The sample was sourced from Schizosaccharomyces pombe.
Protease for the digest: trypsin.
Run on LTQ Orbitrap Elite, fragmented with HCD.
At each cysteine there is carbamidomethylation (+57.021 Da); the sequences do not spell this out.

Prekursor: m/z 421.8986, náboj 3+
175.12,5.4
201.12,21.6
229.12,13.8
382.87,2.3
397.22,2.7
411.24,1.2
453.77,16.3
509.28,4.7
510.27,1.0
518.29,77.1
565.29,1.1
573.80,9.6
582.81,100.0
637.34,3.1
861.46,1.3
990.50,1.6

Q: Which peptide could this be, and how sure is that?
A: VEEIRPEVHR, probability 0.99

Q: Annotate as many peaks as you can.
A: [(175.12, "y1"), (411.24, "y3"), (637.34, "y5"), (397.22, "y6(2+)"), (453.77, "y7(2+)"), (518.29, "y8(2+)"), (582.81, "y9(2+)"), (229.12, "b2"), (509.28, "y8-H2O(2+)"), (573.80, "y9-H2O(2+)"), (201.12, "a2")]

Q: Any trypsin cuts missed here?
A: No.